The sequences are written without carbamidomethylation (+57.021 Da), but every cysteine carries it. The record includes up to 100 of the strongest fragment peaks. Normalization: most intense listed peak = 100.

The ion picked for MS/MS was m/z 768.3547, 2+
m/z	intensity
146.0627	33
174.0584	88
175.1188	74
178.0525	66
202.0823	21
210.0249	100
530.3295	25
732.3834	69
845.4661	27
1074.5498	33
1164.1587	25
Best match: (+42.01)-MNSSNDLSDELIR, probability 0.99
PTMs: acetylation on the N-terminus
Share of listed intensity explained: 66%
Bond coverage: 6 of 12
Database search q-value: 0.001
From protein: DNA-binding protein Ets97D (Ets97D, Q04688)
Position in protein: 1-13
Neutral mass: 1534.695 Da
Interpreted peaks: a1+ at 146.0627; b1+ at 174.0584; y1+ at 175.1188; internal NS at 202.0823; y4+ at 530.3295; y6+ at 732.3834; y7+ at 845.4661; y9+ at 1074.5498

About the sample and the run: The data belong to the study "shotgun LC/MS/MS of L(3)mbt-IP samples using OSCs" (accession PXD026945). Sample species: Drosophila melanogaster. Recorded for this sample: strain: ovarian somatic cells (OSC); material: nuclear extract; medium: Shields and Sang M3 insect medium with fly extract and FBS; extract: anti-L(3)mbt immunoprecipitate. Digestion protease: trypsin. Instrument: Q Exactive Plus, HCD.